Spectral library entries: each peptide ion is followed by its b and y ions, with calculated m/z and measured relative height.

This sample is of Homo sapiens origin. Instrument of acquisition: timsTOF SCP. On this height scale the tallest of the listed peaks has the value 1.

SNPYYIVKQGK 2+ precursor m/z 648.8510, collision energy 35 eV
559.356=1.000 y5
835.504=0.710 y7
299.135=0.573 b3
332.193=0.534 y3
462.198=0.511 b4
672.440=0.427 y6
460.288=0.389 y4
837.414=0.328 b7
998.567=0.328 y8
1095.620=0.237 y9

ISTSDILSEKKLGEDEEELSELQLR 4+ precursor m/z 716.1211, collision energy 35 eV
658.388=1.000 y5
529.346=0.697 y4
416.262=0.519 y3
504.230=0.508 b5
1002.486=0.449 b18++
808.923=0.406 b15++
958.502=0.400 y16++
730.398=0.384 b7
373.214=0.346 y6++
745.420=0.341 y6
751.409=0.303 b14++
1059.028=0.297 b19++
617.314=0.292 b6
987.547=0.232 y8
858.504=0.195 y7
1116.589=0.173 y9
389.203=0.114 b4
658.377=0.049 b12++

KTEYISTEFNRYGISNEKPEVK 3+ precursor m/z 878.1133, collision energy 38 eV
472.277=1.000 y4
843.457=0.688 y7
952.463=0.688 b8
635.340=0.656 b5
600.372=0.625 y5
795.383=0.625 b13++
999.500=0.609 y17++
930.489=0.578 y8
905.460=0.516 y15++
522.256=0.484 b4

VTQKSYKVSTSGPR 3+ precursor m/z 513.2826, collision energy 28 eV
604.305=1.000 y6
605.327=0.436 b11++
416.225=0.345 y4
517.273=0.272 y5
719.886=0.234 y13++
541.285=0.210 y10++
669.362=0.210 y12++
329.193=0.186 y3
259.140=0.170 y5++
302.656=0.170 y6++
511.287=0.161 b9++
994.532=0.159 y9
703.373=0.157 y7
272.172=0.153 y2
329.182=0.144 b3
416.238=0.144 y8++
457.277=0.135 b4
418.237=0.126 b7++
497.769=0.119 y9++
831.468=0.119 y8
544.309=0.115 b5
934.536=0.104 b8
605.333=0.097 y11++
707.372=0.062 b6
1209.659=0.055 y11
835.467=0.044 b7
682.364=0.042 b13++
467.771=0.031 b8++
1081.564=0.020 y10

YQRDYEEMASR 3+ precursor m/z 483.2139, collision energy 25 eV
464.229=1.000 y4
593.271=0.978 y5
642.786=0.679 y10++
855.363=0.507 b6
492.707=0.498 b7++
428.185=0.484 b6++
333.188=0.348 y3
578.756=0.330 y9++
722.314=0.321 y6
1000.404=0.317 y8
448.230=0.285 b3
363.664=0.281 b5++
262.151=0.271 y2
563.257=0.271 b4
726.321=0.222 b5
885.377=0.199 y7
292.129=0.122 b2
984.406=0.122 b7

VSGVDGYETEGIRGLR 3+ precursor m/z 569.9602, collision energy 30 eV
683.341=1.000 y12++
761.386=0.706 y14++
625.828=0.583 y11++
804.902=0.564 y15++
336.219=0.502 y6++
597.317=0.455 y10++
732.876=0.351 y13++
400.741=0.251 y7++
451.264=0.218 y8++
458.225=0.218 b5
800.474=0.175 y7
671.431=0.118 y6

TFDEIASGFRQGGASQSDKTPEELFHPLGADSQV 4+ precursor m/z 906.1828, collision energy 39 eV
249.123=1.000 b2
870.403=0.721 b17++
592.309=0.631 y11++
448.204=0.496 y4
1042.488=0.487 b20++
364.150=0.441 b3
786.399=0.387 y8
333.177=0.378 y3
246.145=0.360 y2
1093.024=0.315 y20++
606.277=0.270 b5
493.193=0.108 b4
1185.564=0.090 y23++

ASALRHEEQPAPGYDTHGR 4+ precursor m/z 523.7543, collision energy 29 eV
451.709=1.000 y8++
470.247=0.996 y4
369.199=0.763 y3
585.274=0.720 y5
383.204=0.634 b7++
447.725=0.572 b8++
902.411=0.432 y8
805.359=0.420 y7
748.337=0.412 y6
232.140=0.331 y2
560.281=0.323 b10++
535.754=0.315 y10++
595.799=0.288 b11++
894.443=0.288 b8
973.449=0.288 y9
374.672=0.269 y6++
765.400=0.234 b7
487.228=0.210 y9++
511.754=0.206 b9++
797.356=0.206 y14++
230.114=0.202 b3
318.682=0.202 b6++
636.358=0.195 b6
293.141=0.187 y5++
672.836=0.171 b13++
499.299=0.035 b5
1022.501=0.035 b9

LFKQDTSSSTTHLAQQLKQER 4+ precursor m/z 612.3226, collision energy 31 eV
280.661=1.000 y4++
432.220=0.880 y3
625.852=0.770 y10++
1000.553=0.670 y8
304.162=0.490 y2
907.971=0.490 y16++
560.315=0.450 y4
770.416=0.390 y13++
673.399=0.260 y5
557.322=0.250 y9++

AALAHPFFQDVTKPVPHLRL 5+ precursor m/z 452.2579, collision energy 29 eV
538.346=1.000 y4
480.311=0.884 y8++
530.835=0.842 y9++
318.203=0.779 y5++
288.203=0.663 y2
831.520=0.600 y7
401.287=0.463 y3
256.166=0.453 b3
635.399=0.284 y5